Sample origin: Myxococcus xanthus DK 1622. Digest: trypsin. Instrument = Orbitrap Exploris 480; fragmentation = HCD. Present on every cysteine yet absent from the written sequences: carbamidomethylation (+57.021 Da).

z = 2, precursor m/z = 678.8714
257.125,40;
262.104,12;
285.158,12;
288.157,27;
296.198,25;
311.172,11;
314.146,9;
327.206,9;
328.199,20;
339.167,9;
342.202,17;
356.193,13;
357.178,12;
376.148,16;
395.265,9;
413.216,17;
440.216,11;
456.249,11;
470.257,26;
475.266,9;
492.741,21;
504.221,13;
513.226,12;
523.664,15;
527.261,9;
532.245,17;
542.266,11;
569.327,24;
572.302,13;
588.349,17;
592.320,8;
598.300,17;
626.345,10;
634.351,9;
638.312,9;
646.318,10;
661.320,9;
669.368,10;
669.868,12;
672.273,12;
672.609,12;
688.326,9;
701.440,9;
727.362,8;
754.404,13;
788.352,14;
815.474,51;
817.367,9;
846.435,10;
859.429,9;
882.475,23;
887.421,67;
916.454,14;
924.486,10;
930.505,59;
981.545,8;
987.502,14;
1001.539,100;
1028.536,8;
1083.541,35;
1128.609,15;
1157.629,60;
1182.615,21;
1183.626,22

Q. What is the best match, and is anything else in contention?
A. AQGVADGGLLTQAR, good

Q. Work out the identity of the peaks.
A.
mz,ion
257.125,b3
285.158,QGV internal
328.199,a4
339.167,b4-NH3
356.193,b4
475.266,y4
542.266,b6
588.349,y5
634.351,y13-H2O++
669.868,p-H2O++
701.440,y6
815.474,y8
882.475,b10
930.505,y9
1001.539,y10
1157.629,y12
1182.615,b13
1183.626,b13 M+1

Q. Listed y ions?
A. y4, y5, y6, y8, y9, y10 and y12.